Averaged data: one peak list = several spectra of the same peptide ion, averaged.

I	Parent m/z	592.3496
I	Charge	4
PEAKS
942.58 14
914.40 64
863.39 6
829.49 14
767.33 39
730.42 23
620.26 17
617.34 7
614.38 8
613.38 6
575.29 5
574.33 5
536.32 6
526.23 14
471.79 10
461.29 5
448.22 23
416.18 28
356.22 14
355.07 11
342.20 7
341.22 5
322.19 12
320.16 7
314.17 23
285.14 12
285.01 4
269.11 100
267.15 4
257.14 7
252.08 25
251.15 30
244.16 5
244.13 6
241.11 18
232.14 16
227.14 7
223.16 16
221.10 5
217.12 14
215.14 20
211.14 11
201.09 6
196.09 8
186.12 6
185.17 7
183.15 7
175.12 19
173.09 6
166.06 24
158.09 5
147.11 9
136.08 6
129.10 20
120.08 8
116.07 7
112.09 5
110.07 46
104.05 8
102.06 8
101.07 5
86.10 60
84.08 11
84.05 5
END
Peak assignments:
- 86.10: immonium L/I
- 730.42: y6
- 129.10: a2
- 829.49: y7
- 942.58: y8
- 84.08: immonium K-NH3
- 471.79: y8++
- 147.11: y1
- 102.06: immonium E
- 617.34: y5
- 536.32: y9++
- 186.12: y2-H2O
- 84.05: immonium E-H2O
- 101.07: immonium Q
- 112.09: immonium R-NH3
First choice: VGVSVVNALSQKLELVIQREGK
Estimated confidence: probable, 90%
Mods: none
Molecular formula: C104H184N30O32
Bonds covered: 6 of 21
From protein: DNA gyrase subunit B (gyrB, P0AES6)
Protein positions: 118-139
Species: Escherichia coli
Order not shown by the fragments: V1-L13, Q18-G21

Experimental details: Sample: Escherichia coli. Peptides were fragmented with HCD.